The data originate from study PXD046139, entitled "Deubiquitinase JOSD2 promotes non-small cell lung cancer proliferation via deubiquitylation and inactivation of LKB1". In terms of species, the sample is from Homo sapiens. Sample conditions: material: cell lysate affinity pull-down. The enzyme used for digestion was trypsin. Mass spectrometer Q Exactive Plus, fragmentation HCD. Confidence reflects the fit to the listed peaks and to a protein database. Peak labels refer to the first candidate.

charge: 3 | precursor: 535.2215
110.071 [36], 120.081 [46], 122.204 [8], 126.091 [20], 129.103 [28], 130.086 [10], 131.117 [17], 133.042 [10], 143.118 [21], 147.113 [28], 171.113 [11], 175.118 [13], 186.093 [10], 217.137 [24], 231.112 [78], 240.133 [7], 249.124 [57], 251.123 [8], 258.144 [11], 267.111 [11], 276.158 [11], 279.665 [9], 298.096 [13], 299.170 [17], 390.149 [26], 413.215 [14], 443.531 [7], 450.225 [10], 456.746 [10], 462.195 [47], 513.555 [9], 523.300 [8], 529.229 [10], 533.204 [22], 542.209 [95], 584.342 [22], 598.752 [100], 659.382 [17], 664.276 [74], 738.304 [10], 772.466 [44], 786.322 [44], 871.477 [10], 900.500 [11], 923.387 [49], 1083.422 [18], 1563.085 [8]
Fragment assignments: 147.11 is y1 +K, 276.16 is y2 +E, 413.22 is y3 +H, 786.32 is y6 +DEE, 923.39 is y7 +H, 462.20 is y7++, 1083.42 is y8 +C[+57.0215], 542.21 is y8++, 598.75 is y9++ +L, 664.28 is y10++ +M, 129.10 is y1-H2O, 130.09 is y1-NH3, 258.14 is y2-H2O, 533.20 is y8-H2O++, 390.15 is b3-H2O, 249.12 is a2, 529.23 is precursor-H2O+++, 267.11 is internal-EH, 298.10 is internal-C[+57.0215]H, 110.07 is imm. H, 120.08 is imm. F, 133.04 is imm. C(cam)
Match: EFMLC[+57.0215]HDEEHEK
ID confidence: near certain, 99%
Alternatives: none in contention
Modifications: carbamidomethylation on C5
Precursor mass error: -1.0 ppm
Matched intensity: 65%
Organism: Homo sapiens